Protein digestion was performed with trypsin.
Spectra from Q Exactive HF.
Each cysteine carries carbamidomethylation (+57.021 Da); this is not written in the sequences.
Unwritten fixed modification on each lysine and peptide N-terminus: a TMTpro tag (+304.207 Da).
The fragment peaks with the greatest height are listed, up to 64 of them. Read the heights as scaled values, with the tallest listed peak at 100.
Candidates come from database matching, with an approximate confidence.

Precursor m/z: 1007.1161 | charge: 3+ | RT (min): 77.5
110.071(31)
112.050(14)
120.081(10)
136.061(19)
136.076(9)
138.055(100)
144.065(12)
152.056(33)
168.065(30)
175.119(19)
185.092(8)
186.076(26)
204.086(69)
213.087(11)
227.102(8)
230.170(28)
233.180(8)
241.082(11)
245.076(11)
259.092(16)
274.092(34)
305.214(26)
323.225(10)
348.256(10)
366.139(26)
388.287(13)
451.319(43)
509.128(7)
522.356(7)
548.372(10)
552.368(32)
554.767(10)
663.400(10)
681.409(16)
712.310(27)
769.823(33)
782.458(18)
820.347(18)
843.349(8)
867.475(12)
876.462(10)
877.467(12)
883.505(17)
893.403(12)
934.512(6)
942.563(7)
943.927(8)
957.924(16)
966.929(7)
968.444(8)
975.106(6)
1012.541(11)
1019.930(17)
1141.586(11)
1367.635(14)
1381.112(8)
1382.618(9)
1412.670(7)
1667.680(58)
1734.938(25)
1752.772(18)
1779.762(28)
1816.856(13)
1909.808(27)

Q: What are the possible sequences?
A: REEEMEMS[Phospho]DDEIEETTETK [0.99]

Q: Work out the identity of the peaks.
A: whole tag 305.214 | y1 451.319 | y2 552.368 | b6^2+ 554.767 | y3-H2O 663.400 | y3 681.409 | b9-H3PO4^2+ 712.310 | b10-H3PO4^2+ 769.823 | y4 782.458 | y5 883.505 | y6 1012.541 | b14-H3PO4^2+ 1019.930 | y7 1141.586 | b11-H3PO4 1667.680 | b13-H3PO4 1909.808

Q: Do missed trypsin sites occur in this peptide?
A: 1 found, after R1.